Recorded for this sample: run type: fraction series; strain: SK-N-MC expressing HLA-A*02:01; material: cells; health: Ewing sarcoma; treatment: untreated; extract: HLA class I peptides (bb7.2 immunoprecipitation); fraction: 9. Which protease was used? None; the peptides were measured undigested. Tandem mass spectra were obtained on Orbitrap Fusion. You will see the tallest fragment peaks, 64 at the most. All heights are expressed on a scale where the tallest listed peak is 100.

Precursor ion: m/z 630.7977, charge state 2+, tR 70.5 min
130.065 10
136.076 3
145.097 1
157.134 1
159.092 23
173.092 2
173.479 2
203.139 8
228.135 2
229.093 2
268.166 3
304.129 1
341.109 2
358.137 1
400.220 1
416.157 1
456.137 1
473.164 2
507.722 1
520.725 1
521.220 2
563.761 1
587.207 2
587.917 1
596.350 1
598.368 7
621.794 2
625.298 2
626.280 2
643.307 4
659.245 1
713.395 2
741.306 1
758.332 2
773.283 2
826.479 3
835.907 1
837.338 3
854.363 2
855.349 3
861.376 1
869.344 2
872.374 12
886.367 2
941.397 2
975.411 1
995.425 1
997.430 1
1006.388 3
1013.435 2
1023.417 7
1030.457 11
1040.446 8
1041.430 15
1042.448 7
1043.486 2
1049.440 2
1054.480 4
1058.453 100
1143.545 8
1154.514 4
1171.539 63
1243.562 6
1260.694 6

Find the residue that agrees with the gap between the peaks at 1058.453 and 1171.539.
Observed difference: 113.086. Matching residue: leucine or isoleucine (L/I). Residue mass: 113.084.

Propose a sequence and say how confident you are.
ATINNEDNWIA
Est. probability: 99%
Could also be: nothing close

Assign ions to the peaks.
203.139 [y2+ +IA], 861.376 [y7+], 975.411 [y8+ +N], 173.092 [b2+ +AT], 400.220 [b4+ +IN], 643.307 [b6+ +NE], 758.332 [b7+ +D], 872.374 [b8+ +N], 1058.453 [b9+ +W], 1171.539 [b10+ +I], 268.166 [b3-H2O+], 625.298 [b6-H2O+], 626.280 [b6-NH3+], 741.306 [b7-NH3+], 854.363 [b8-H2O+], 855.349 [b8-NH3+], 1040.446 [b9-H2O+], 1041.430 [b9-NH3+], 1154.514 [b10-NH3+], 145.097 [a2+], 1030.457 [a9+], 1143.545 [a10+], 621.794 [precursor-H2O++], 228.135 [internal-IN], 229.093 [internal-NN], 358.137 [internal-NNE], 416.157 [internal-DNW], 473.164 [internal-NNED], 159.092 [imm(W)]